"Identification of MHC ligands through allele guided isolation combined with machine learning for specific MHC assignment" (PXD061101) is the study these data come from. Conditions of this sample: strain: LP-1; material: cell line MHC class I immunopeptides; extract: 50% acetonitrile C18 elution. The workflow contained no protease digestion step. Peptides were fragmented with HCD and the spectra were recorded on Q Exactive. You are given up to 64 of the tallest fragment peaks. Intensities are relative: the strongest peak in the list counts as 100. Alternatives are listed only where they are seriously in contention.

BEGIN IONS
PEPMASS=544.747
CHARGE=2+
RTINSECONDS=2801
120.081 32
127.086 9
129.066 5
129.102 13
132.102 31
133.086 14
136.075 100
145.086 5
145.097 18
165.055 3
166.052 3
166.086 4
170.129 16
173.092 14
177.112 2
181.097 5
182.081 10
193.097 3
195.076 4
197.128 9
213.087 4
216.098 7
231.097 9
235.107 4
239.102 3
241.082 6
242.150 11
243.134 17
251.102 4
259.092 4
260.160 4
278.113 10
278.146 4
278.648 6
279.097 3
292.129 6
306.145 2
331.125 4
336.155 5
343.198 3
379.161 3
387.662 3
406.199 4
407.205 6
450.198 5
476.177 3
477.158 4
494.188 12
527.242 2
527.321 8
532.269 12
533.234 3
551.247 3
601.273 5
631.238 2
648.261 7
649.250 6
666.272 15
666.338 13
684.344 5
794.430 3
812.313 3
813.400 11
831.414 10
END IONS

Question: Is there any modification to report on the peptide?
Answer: None to report.

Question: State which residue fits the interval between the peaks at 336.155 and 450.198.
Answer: The difference is 114.043, which corresponds to asparagine (N), residue mass 114.043.

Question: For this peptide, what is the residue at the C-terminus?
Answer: Leucine or isoleucine, L/I.

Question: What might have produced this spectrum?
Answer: TAYNTDYQL
Conf.: 99%

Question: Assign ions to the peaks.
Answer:
  132.10 y(1)
  136.08 imm(Y)
  145.10 a(2)
  173.09 b(2)
  216.10 internal NT
  235.11 internal AY
  242.15 y(2)-H2O
  243.13 y(2)-NH3
  251.10 internal DY-CO
  260.16 y(2)
  278.11 internal YN
  279.10 internal DY
  292.13 internal YQ
  331.13 internal NTD
  336.16 b(3)
  379.16 internal YNT
  406.20 y(3)-NH3
  450.20 b(4)
  494.19 internal YNTD
  533.23 b(5)-H2O
  551.25 b(5)
  648.26 b(6)-H2O
  649.25 b(6)-NH3
  666.27 b(6)
  812.31 b(7)-NH3

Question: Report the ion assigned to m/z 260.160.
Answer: The signal at m/z 260.160 is annotated y(2): the last 2 residues (QL), charge 1+.

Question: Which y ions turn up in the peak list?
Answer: y1 and y2.

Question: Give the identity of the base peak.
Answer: m/z 136.075: imm(Y), the immonium ion of tyrosine.

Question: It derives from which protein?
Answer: Myocyte-specific enhancer factor 2D (MEF2D, Q14814), residues 331 to 339.